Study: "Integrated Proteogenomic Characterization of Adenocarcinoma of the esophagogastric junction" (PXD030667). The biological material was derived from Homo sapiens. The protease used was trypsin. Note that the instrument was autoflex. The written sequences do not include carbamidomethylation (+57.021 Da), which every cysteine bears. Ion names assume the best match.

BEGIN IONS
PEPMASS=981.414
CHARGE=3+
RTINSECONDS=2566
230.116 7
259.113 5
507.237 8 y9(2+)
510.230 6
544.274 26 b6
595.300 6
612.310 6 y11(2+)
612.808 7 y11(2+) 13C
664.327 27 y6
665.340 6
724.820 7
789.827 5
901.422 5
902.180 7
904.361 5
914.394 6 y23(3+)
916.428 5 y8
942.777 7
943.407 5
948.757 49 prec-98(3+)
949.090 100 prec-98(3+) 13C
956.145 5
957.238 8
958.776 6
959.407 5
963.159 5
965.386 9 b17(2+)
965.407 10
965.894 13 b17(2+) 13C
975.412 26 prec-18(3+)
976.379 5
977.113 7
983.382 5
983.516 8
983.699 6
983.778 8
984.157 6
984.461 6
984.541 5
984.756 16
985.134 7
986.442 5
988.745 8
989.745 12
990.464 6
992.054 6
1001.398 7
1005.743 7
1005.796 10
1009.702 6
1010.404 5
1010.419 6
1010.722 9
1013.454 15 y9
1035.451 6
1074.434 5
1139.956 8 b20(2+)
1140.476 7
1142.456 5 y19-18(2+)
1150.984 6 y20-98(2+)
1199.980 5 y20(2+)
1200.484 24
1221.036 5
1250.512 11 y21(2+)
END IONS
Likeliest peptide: SGGLQTPECLS[+79.9663]REGS[+79.9663]PIPHDPEFGSK (about even, 60%)